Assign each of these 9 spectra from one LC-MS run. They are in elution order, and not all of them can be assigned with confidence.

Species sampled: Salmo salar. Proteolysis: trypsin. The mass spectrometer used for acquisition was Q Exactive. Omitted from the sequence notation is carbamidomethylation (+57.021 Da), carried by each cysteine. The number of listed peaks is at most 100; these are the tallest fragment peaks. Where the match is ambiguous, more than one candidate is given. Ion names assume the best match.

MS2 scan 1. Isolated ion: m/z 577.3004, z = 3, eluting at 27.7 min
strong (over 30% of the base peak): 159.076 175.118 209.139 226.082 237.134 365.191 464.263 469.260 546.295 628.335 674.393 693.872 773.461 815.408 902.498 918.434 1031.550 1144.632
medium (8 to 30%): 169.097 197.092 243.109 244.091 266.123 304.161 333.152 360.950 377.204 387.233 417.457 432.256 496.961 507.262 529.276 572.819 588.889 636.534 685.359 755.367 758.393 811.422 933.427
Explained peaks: 175.118 [y1]; 197.092 [b2-NH3]; 226.082 [int(NE-H2O)]; 243.109 [int(NQ)]; 244.091 [int(NE)]; 304.161 [y2]; 387.233 [y6++]; 432.256 [y3]; 529.276 [y4-NH3]; 546.295 [y4]; 572.819 [y9++]; 628.335 [y10-NH3++]; 674.393 [y5]; 685.359 [y11-NH3++]; 693.872 [y11++]; 758.393 [y12++]; 773.461 [y6]; 815.408 [y13++]; 902.498 [y7]; 1031.550 [y8]; 1144.632 [y9]
Peptide call: VNENQLEEVKNKER with an M+1 precursor
Confidence: very high, 99%
Chemical formula: C71H121N23O27
Theoretical neutral mass: 1727.8802 Da
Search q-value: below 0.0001

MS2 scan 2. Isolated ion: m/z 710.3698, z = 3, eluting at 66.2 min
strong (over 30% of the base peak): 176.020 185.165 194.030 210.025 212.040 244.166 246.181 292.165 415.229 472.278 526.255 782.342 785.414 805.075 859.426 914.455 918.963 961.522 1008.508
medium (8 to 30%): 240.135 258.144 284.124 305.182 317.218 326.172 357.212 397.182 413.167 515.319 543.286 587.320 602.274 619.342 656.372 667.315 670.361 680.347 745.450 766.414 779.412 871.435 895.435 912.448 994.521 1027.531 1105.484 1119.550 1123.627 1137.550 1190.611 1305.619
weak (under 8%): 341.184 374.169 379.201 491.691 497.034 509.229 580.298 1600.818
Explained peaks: 240.135 [int(SGL-H2O)]; 246.181 [y2]; 258.144 [int(SGL)]; 292.165 [b2]; 326.172 [int(PEV)]; 357.212 [y3-H2O]; 374.169 [int(FPE)]; 379.201 [b3]; 472.278 [y4]; 619.342 [y5]; 766.414 [y6]; 918.963 [y16++]; 994.521 [y8]
Peptide call: YKSGLAEEQKEVFFPEVK with an M+1 precursor
Confidence: high, 90%
Chemical formula: C99H150N22O30
Theoretical neutral mass: 2127.0888 Da
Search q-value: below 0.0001
Protein: Fibrinogen alpha chain isoform X1 (fga, A0A1S3SBW9)
Location: 235-252

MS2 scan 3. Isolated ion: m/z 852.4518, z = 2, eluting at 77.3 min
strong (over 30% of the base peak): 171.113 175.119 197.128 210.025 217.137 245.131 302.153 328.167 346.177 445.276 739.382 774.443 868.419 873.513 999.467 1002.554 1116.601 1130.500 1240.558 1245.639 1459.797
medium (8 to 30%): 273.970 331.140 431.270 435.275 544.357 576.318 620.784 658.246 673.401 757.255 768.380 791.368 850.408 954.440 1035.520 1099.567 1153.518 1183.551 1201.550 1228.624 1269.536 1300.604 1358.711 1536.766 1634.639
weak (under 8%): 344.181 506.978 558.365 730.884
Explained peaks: 175.119 [y1]; 217.137 [a2]; 245.131 [b2]; 328.167 [b3-H2O]; 344.181 [int(TLE)]; 346.177 [b3]; 431.270 [y3]; 544.357 [y4]; 673.401 [y5]; 774.443 [y6]; 873.513 [y7]; 1002.554 [y8]; 1099.567 [y9-NH3]; 1116.601 [y9]; 1228.624 [y10-NH3]; 1245.639 [y10]; 1358.711 [y11]
Peptide call: MITLENEVTELQKR
Confidence: very high, 99%
Chemical formula: C72H126N20O25S
Theoretical neutral mass: 1702.8924 Da
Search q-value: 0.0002
Protein: Leucine-rich repeat-containing protein DDB_G0290503 isoform X1 (LOC106569441, A0ABM3CUI0)
Location: 276-289

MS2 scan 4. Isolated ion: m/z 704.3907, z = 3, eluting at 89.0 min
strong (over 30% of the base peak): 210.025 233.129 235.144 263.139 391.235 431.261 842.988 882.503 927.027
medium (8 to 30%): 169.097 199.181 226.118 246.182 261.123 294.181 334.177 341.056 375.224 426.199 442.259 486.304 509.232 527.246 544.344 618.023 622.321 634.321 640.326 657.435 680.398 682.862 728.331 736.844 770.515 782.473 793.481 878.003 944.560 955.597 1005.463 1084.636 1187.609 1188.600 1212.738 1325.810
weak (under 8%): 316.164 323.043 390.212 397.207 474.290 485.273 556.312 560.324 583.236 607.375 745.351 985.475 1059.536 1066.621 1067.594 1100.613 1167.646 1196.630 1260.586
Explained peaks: nothing assigned
Peptide call: no reliable match

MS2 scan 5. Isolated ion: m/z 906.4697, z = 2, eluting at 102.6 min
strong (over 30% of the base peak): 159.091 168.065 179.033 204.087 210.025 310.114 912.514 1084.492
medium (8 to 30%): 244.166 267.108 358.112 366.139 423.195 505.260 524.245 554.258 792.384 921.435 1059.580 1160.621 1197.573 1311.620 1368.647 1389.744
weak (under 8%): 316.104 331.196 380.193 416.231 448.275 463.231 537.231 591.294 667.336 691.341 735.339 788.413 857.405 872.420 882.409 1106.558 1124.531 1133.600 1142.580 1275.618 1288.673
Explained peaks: 310.114 [b2]; 423.195 [b3]; 524.245 [b4]; 554.258 [int(PNIND)]; 667.336 [int(PNINDL)]; 735.339 [b6-H2O]; 882.409 [b7-H2O]; 912.514 [y8]; 1059.580 [y9]; 1160.621 [y10]; 1288.673 [y11]; 1389.744 [y12]
Peptide call: [Carbamyl]-EHITQTFPNINDLVK
Confidence: very low, 35%
Next best: another sequence or form (moderate, 65%)

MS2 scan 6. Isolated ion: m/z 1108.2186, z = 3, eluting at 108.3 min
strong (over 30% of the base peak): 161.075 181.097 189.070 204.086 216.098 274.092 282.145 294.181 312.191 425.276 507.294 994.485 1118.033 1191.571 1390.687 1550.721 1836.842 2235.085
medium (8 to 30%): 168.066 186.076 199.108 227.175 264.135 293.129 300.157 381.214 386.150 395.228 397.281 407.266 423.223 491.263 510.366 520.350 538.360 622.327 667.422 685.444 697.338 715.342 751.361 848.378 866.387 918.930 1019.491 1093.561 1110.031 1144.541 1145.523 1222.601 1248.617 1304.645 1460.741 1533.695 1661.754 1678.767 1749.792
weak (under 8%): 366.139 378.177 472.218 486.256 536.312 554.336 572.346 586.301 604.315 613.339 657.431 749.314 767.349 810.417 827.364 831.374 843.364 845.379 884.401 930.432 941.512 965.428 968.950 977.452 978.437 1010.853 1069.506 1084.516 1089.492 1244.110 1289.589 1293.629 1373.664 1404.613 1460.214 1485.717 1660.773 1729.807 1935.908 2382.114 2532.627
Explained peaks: 161.075 [a2]; 181.097 [int(PT-H2O)]; 189.070 [b2]; 199.108 [int(PT)]; 216.098 [int(SQ)]; 227.175 [int(IL)]; 282.145 [int(PTT-H2O)]; 294.181 [int(PTI-H2O)]; 300.157 [int(PTT)]; 312.191 [int(PTI)]; 386.150 [b4-H2O]; 425.276 [int(PTIL)]; 486.256 [int(PTTVS)]; 507.294 [y4]; 538.360 [int(PTILL)]; 604.315 [y5-H2O]; 622.327 [y5]; 697.338 [b7-H2O]; 715.342 [b7]; 751.361 [y6]; 767.349 [y13-NH3++]; 810.417 [b8-H2O]; 831.374 [y14-NH3++]; 848.378 [y7-H2O]; 866.387 [y7]; 918.930 [y16++]; 941.512 [b9]; 977.452 [y8-NH3]; 994.485 [y8]; 1069.506 [y19++]; 1093.561 [y9]; 1118.033 [y20++]; 1191.571 [y21++]; 1222.601 [y10]; 1293.629 [y11]; 1304.645 [y23++]; 1373.664 [y12-NH3]; 1390.687 [y12]; 1533.695 [y13-NH3]; 1550.721 [y13]; 1660.773 [y14-H2O]; 1661.754 [y14-NH3]; 1678.767 [y14]; 1749.792 [y15]; 1836.842 [y16]; 1935.908 [y17]; 2235.085 [y20]; 2382.114 [y21]
Peptide call: GMSQPTILLFPTTVSAQCPAEVKDEDNFVK
Confidence: very high, 98%
Chemical formula: C146H232N36O48S2
Theoretical neutral mass: 3321.6261 Da
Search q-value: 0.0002
Protein: Fetuin B (fetub, A0A1S3KK24)
Location: 473-502

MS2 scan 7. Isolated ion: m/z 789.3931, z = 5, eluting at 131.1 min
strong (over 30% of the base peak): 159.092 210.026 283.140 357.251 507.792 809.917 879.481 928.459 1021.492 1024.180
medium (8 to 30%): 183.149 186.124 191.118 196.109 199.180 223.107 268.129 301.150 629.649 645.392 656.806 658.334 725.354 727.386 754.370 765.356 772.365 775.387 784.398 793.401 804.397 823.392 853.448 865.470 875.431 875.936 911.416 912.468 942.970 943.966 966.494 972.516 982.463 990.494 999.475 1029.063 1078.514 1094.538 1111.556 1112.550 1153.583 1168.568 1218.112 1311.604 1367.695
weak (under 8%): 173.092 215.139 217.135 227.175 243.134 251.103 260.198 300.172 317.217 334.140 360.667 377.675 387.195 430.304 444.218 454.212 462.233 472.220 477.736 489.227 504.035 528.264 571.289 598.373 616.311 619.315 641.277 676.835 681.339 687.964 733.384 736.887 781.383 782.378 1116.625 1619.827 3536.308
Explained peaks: 159.092 [W immonium]; 260.198 [y2]; 283.140 [b3-H2O]; 301.150 [b3]; 357.251 [y3]; 377.675 [b7-H2O++]; 472.220 [int(PSTW)]; 477.736 [b9-H2O++]; 507.792 [y8++]; 571.289 [int(PSTWV)]; 629.649 [y16+++]; 727.386 [y13-H2O++]; 772.365 [b7]; 809.917 [y14++]; 875.431 [y15++]; 875.936 [y15++ isotope]; 912.468 [b17++]; 943.966 [y16++]; 966.494 [y25+++]; 1094.538 [y19++]; 1367.695 [y24++]
Peptide call: DGKPSTWVTAYTAKVFAMVHMFGGVEDERVCIPLK with an M+3 precursor
Confidence: high, 90%
Chemical formula: C178H275N45O50S3
Theoretical neutral mass: 3938.9522 Da
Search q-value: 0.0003
Protein: Complement C3 (LOC106569365, A0A1S3LZ12)
Location: 1056-1090

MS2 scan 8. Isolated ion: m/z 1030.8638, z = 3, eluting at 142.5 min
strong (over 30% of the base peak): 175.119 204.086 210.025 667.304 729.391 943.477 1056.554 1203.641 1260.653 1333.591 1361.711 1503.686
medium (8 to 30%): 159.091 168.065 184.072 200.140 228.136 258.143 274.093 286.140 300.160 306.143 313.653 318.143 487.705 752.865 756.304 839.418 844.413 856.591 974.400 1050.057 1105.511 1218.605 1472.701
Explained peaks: 175.119 [y1]; 184.072 [b2-H2O]; 200.140 [y3-NH3++]; 286.140 [int(DIG)]; 306.143 [int(TGF)]; 487.705 [b9-H2O++]; 667.304 [b12++]; 729.391 [y6]; 844.413 [y7]; 943.477 [y8]; 974.400 [b9-H2O]; 1056.554 [y9]; 1105.511 [b10]; 1203.641 [y10]; 1260.653 [y11]; 1333.591 [b12]; 1361.711 [y12]; 1503.686 [b14]
Peptide call: NSERDATMSILDIGLLTGFIVDTD[Dehydrated]DLKR
Confidence: very low, 15%
Next best: NSERDATMSILDIGLLTGFIVDTDD[Dehydrated]LKR (very low, 15%); another sequence or form (moderate, 70%)
The site of the modification is ambiguous.

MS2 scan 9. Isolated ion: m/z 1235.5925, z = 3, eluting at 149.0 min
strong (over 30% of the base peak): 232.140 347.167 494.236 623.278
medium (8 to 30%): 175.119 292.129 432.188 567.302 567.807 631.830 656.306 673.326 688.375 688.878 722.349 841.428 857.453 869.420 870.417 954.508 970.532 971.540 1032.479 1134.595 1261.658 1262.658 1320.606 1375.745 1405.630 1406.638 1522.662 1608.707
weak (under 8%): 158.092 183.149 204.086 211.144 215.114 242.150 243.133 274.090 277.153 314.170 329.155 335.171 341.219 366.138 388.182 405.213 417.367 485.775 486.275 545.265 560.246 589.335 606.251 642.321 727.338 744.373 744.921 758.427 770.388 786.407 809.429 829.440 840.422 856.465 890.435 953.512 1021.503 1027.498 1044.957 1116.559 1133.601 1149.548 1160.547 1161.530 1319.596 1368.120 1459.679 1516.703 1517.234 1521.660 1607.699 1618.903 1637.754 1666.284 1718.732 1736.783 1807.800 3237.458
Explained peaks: 158.092 [y1-NH3]; 175.119 [y1]; 183.149 [a2]; 211.144 [b2]; 215.114 [y2-NH3]; 232.140 [y2]; 314.170 [int(LEA)]; 329.155 [y3-NH3]; 388.182 [int(STAQ)]; 405.213 [int(LYQ)]; 432.188 [int(PYGN)]; 545.265 [b5]; 560.246 [int(PYGNQ)]; 656.306 [b6-NH3]; 673.326 [b6]; 786.407 [b7]; 840.422 [b8-NH3]; 857.453 [b8]; 953.512 [b9-NH3]; 954.508 [b9-NH3 isotope]; 970.532 [b9]; 971.540 [b9 isotope]; 1044.957 [y19++]; 1116.559 [b10-NH3]; 1133.601 [b10]; 1261.658 [b11]; 1368.120 [y24++]; 1516.703 [y27++]; 1637.754 [y29++]; 1666.284 [y30++]
Peptide call: LPYGNQLALYQILEASTAQSDSGTQYFVEFNGR plus an aluminium ion in place of three protons (+23.958 Da), site not determined
Confidence: low, 40%
Next best: another sequence or form (low, 60%)